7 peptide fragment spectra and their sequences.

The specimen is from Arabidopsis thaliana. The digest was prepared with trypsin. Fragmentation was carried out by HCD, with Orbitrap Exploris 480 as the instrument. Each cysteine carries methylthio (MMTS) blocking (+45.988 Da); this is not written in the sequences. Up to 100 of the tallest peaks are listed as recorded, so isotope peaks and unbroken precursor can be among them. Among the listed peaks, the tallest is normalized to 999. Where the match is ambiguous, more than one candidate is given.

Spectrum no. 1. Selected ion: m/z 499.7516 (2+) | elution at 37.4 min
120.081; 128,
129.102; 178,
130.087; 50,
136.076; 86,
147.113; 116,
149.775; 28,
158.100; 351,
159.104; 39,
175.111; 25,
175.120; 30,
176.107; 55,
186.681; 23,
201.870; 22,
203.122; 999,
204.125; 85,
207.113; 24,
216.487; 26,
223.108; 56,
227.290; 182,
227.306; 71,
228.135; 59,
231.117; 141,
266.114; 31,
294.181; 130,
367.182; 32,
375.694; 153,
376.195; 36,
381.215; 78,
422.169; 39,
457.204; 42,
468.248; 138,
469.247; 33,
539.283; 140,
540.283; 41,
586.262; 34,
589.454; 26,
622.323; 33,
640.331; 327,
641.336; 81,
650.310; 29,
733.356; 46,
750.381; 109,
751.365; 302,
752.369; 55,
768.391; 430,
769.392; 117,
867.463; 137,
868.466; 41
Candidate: MVQTASSFK
Certainty: 99%
Error: -1.6 ppm | Stretches of unproven order: none
Peak identities: 147.113 = y1, 294.181 = y2, 381.215 = y3, 468.248 = y4, 539.283 = y5, 640.331 = y6, 768.391 = y7, 867.463 = y8, 231.117 = b2, 129.102 = y1-18, 130.087 = y1-17, 622.323 = y6-18, 750.381 = y7-18, 751.365 = y7-17, 375.694 = y7-18^2, 203.122 = a2, 228.135 = VQ internal, 120.081 = immonium F, 204.125 = a2 13C, 376.195 = y7-18^2 13C, 469.247 = y4 13C, 540.283 = y5 13C, 641.336 = y6 13C, 752.369 = y7-17 13C, 769.392 = y7 13C, 868.466 = y8 13C

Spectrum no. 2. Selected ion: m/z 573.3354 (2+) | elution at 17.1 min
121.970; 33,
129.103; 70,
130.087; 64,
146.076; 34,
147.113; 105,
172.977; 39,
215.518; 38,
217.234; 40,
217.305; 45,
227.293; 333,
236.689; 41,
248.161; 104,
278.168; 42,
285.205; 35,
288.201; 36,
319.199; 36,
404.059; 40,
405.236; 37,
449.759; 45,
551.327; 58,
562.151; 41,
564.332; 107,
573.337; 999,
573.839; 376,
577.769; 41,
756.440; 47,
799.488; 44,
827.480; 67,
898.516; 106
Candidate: KRVEAATAATK
Certainty: 99%
Error: -0.2 ppm | Stretches of unproven order: K1-R2, V3-T7
Peak identities: 147.113 = y1, 248.161 = y2, 319.199 = y3, 285.205 = b2, 756.440 = b7, 827.480 = b8, 898.516 = b9, 449.759 = b9^2, 129.103 = y1-18, 130.087 = y1-17, 405.236 = b8-18^2, 799.488 = a8, 564.332 = p-18^2, 573.337 = p^2, 573.839 = p^2 13C

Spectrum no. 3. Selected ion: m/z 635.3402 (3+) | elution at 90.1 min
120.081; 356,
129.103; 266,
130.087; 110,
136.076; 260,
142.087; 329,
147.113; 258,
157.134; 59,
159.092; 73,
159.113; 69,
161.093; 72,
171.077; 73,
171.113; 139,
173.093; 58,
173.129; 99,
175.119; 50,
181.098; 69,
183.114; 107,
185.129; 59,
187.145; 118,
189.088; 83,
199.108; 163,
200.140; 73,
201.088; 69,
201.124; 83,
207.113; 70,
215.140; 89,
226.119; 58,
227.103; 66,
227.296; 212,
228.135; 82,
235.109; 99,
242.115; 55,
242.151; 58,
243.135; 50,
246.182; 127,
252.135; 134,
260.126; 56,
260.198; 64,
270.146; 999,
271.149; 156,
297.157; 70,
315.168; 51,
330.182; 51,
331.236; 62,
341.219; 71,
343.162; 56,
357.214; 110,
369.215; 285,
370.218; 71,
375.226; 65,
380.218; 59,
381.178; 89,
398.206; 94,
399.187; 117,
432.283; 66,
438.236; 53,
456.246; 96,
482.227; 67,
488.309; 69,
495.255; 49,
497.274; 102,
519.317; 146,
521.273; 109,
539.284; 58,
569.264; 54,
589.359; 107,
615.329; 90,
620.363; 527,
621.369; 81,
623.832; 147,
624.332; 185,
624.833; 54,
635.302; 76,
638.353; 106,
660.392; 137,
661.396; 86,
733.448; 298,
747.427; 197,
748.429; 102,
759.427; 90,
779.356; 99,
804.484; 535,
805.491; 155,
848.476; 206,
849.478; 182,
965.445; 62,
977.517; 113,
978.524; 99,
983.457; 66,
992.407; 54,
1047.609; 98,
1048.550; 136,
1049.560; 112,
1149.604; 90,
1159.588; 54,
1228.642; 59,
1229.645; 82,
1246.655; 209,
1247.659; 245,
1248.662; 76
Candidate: FSISTYSASGVALTSTALK
Certainty: 99%
Error: +2.6 ppm | Stretches of unproven order: F1-S2, I3-A8, S9-V11
Peak identities: 147.113 = y1, 260.198 = y2, 331.236 = y3, 432.283 = y4, 519.317 = y5, 620.363 = y6, 733.448 = y7, 804.484 = y8, 1047.609 = y11, 235.109 = b2, 129.103 = y1-18, 130.087 = y1-17, 330.182 = b3-18, 983.457 = b10-18, 207.113 = a2, 228.135 = GVA internal, 242.115 = STA-18 internal, 260.126 = STA internal, 315.168 = ASGV internal, 341.219 = GVAL internal, 120.081 = immonium F, 136.076 = immonium Y, 621.369 = y6 13C, 805.491 = y8 13C

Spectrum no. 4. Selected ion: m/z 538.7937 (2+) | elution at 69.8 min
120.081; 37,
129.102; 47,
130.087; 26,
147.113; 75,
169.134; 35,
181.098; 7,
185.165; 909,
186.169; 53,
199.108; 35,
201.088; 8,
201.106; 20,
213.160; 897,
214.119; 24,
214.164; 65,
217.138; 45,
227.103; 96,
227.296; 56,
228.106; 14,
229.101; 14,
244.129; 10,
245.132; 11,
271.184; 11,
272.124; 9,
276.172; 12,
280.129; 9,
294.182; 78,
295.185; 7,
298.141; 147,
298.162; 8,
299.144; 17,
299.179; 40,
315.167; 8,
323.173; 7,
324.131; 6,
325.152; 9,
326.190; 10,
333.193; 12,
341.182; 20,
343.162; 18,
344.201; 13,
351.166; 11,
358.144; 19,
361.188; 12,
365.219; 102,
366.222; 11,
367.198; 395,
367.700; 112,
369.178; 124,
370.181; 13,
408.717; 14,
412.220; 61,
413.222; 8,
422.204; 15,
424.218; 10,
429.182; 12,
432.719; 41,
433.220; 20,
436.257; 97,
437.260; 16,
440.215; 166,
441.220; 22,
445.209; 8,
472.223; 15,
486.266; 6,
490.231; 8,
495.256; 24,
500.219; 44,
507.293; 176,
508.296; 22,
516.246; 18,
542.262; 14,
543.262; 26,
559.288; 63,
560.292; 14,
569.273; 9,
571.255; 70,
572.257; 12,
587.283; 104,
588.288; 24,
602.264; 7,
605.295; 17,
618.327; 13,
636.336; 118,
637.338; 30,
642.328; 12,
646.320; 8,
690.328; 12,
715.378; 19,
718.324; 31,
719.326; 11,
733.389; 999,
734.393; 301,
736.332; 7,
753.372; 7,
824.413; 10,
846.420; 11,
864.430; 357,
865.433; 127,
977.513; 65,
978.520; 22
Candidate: VLMPEAAAFK
Certainty: 99%
Error: -0.7 ppm | Stretches of unproven order: none
Peak identities: 147.113 = y1, 294.182 = y2, 365.219 = y3, 436.257 = y4, 507.293 = y5, 636.336 = y6, 733.389 = y7, 367.198 = y7^2, 864.430 = y8, 432.719 = y8^2, 977.513 = y9, 213.160 = b2, 344.201 = b3, 129.102 = y1-18, 130.087 = y1-17, 276.172 = y2-18, 618.327 = y6-18, 715.378 = y7-18, 846.420 = y8-18, 326.190 = b3-18, 185.165 = a2, 199.108 = PE-28 internal, 201.088 = EA internal, 201.106 = MP-28 internal, 214.119 = AAA internal, 217.138 = LM-28 internal, 227.103 = PE internal, 229.101 = MP internal, 245.132 = LM internal, 272.124 = EAA internal, 280.129 = PEA-18 internal, 298.141 = PEA internal, 343.162 = EAAA internal, 358.144 = MPE internal, 361.188 = AAAF internal, 369.178 = PEAA internal, 429.182 = MPEA internal, 440.215 = PEAAA internal, 587.283 = PEAAAF internal, 120.081 = immonium F, 186.169 = a2 13C, 214.164 = b2 13C, 228.106 = PE internal 13C, 295.185 = y2 13C, 299.144 = PEA internal 13C, 366.222 = y3 13C, 367.700 = y7^2 13C, 370.181 = PEAA internal 13C, 433.220 = y8^2 13C, 437.260 = y4 13C, 441.220 = PEAAA internal 13C, 508.296 = y5 13C, 588.288 = PEAAAF internal 13C, 637.338 = y6 13C, 734.393 = y7 13C, 865.433 = y8 13C, 978.520 = y9 13C

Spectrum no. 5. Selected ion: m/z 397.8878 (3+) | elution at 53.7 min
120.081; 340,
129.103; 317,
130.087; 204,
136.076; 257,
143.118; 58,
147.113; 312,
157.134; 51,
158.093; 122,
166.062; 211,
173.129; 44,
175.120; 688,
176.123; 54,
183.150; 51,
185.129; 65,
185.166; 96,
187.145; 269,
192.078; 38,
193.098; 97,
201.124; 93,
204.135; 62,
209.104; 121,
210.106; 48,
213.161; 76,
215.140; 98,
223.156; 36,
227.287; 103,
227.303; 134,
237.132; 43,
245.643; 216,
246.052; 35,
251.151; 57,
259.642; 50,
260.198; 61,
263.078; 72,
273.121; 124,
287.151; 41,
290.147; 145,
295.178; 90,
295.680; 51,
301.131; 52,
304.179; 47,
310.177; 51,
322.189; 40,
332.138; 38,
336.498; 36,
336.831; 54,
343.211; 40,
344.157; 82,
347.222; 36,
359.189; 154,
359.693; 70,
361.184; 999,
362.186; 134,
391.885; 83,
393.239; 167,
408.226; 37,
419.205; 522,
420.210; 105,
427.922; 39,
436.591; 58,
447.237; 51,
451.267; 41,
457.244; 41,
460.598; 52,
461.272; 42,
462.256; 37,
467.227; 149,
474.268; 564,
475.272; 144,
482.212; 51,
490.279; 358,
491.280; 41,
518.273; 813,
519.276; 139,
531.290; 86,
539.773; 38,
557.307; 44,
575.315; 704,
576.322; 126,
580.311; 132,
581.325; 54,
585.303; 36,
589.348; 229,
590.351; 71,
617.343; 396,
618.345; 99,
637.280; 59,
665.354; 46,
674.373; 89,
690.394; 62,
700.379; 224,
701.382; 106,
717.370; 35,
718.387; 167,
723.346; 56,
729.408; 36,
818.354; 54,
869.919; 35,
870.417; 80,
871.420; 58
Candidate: FRDVVTLADR
Certainty: 99%
Error: +0.7 ppm | Protein match: Sorting nexin 2A (SNX2A, Q8L5Z7) | Stretches of unproven order: F1-R2
Peak identities: 175.120 = y1, 290.147 = y2, 361.184 = y3, 474.268 = y4, 575.315 = y5, 304.179 = b2, 419.205 = b3, 518.273 = b4, 259.642 = b4^2, 617.343 = b5, 718.387 = b6, 158.093 = y1-17, 273.121 = y2-17, 344.157 = y3-17, 457.244 = y4-17, 557.307 = y5-18, 287.151 = b2-17, 700.379 = b6-18, 490.279 = a4, 589.348 = a5, 690.394 = a6, 391.885 = p-18^3, 157.134 = LA-28 internal, 173.129 = VT-28 internal, 185.129 = LA internal, 187.145 = TL-28 internal, 201.124 = VT internal, 215.140 = TL internal, 120.081 = immonium F, 176.123 = y1 13C, 362.186 = y3 13C, 420.210 = b3 13C, 475.272 = y4 13C, 491.280 = a4 13C, 519.276 = b4 13C, 576.322 = y5 13C, 590.351 = a5 13C, 618.345 = b5 13C, 701.382 = b6-18 13C

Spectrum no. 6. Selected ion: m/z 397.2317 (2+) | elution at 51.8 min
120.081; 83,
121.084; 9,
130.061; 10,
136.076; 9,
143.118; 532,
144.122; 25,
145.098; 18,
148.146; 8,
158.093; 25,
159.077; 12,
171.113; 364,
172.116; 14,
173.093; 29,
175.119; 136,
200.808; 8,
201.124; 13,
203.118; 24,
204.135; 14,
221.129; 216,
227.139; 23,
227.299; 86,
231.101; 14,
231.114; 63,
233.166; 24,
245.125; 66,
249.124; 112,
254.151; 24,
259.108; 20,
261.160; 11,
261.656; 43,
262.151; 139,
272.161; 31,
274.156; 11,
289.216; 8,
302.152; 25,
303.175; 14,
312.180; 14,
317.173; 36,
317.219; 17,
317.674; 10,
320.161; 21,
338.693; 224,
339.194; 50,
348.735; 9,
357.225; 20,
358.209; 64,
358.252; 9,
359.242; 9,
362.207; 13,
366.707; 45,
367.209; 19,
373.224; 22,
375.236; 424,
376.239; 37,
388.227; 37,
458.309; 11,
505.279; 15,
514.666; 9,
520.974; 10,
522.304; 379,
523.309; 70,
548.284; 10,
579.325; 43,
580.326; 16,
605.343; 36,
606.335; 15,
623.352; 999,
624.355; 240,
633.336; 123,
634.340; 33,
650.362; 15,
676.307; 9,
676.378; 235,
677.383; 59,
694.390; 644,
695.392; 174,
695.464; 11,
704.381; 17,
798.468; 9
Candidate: VATFLSR
Certainty: 99%
Error: -0.7 ppm | Stretches of unproven order: none
Peak identities: 175.119 = y1, 262.151 = y2, 375.236 = y3, 522.304 = y4, 261.656 = y4^2, 623.352 = y5, 312.180 = y5^2, 694.390 = y6, 171.113 = b2, 272.161 = b3, 158.093 = y1-17, 245.125 = y2-17, 357.225 = y3-18, 358.209 = y3-17, 505.279 = y4-17, 605.343 = y5-18, 303.175 = y5-18^2, 676.378 = y6-18, 338.693 = y6-18^2, 254.151 = b3-18, 143.118 = a2, 388.227 = p-18^2, 145.098 = AT-28 internal, 173.093 = AT internal, 201.124 = LS internal, 221.129 = TF-28 internal, 231.114 = TF-18 internal, 233.166 = FL-28 internal, 249.124 = TF internal, 261.160 = FL internal, 302.152 = ATF-18 internal, 320.161 = ATF internal, 362.207 = TFL internal, 120.081 = immonium F, 121.084 = immonium F 13C, 144.122 = a2 13C, 172.116 = b2 13C, 339.194 = y6-18^2 13C, 376.239 = y3 13C, 523.309 = y4 13C, 624.355 = y5 13C, 677.383 = y6-18 13C, 695.392 = y6 13C

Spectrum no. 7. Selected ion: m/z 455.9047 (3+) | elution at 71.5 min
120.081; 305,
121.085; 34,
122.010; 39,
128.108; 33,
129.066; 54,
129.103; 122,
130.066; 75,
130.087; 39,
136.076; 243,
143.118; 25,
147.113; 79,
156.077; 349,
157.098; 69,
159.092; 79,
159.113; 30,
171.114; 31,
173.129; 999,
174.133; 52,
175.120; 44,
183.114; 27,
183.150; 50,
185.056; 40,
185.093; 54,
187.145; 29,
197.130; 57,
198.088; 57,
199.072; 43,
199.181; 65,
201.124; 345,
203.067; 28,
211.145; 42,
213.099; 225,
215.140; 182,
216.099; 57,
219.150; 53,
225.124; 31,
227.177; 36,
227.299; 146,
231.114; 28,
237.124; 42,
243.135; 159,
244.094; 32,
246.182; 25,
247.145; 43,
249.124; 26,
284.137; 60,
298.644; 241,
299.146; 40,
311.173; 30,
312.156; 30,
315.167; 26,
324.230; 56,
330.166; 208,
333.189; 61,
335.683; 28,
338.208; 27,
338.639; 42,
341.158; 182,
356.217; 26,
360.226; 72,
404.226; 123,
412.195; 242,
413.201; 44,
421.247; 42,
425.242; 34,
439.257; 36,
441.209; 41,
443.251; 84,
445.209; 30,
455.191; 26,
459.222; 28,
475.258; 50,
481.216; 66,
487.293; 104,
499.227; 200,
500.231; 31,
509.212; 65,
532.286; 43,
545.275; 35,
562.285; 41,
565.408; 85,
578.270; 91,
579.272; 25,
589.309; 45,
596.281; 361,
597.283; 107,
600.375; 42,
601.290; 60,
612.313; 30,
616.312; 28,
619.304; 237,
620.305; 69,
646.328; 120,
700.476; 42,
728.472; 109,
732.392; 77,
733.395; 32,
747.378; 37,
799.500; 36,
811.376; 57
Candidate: AGSVFTALGSDGGVK
Certainty: 90%
Error: -1.0 ppm | Protein match: AT4g27450/F27G19_50 (At4g27450, Q93V62) | Stretches of unproven order: A1-G2, F5-A7, S10-D11
Peak identities: 147.113 = y1, 246.182 = y2, 360.226 = y4, 562.285 = y6, 619.304 = y7, 732.392 = y8, 129.066 = b2, 216.099 = b3, 315.167 = b4, 129.103 = y1-18, 130.087 = y1-17, 198.088 = b3-18, 545.275 = b6-18, 616.312 = b7-18, 120.081 = immonium F, 121.085 = immonium F 13C, 620.305 = y7 13C, 733.395 = y8 13C